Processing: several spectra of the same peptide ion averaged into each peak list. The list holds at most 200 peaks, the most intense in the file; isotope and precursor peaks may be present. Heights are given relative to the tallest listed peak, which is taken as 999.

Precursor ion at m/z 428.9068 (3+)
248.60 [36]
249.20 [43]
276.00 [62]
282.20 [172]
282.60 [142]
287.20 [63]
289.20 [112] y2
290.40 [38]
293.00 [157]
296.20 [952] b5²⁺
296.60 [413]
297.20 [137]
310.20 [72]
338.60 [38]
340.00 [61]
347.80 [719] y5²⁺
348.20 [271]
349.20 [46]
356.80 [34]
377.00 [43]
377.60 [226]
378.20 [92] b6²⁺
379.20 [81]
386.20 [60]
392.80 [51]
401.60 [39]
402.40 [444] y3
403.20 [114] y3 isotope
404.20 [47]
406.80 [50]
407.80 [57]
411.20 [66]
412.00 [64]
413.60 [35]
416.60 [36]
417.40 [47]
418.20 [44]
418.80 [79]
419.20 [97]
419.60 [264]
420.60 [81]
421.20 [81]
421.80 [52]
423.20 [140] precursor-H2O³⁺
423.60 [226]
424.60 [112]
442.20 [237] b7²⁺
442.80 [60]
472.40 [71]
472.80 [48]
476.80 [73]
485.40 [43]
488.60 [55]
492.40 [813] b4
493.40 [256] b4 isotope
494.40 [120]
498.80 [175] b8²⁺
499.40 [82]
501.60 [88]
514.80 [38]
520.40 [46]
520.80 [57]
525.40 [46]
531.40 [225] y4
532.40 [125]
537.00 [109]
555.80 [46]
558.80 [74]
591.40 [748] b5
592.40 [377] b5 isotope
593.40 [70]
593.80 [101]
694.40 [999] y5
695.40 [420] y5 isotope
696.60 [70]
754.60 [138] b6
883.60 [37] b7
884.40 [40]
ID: HLQIVYEINR - high
Modifications: none
Elemental formula: C58H93N17O16
Backbone bonds with an ion: 5 of 9

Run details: Sample source (organism): Danio rerio. Fragmentation was done with CID. Fragment masses are of low resolution, good to about 0.5 m/z.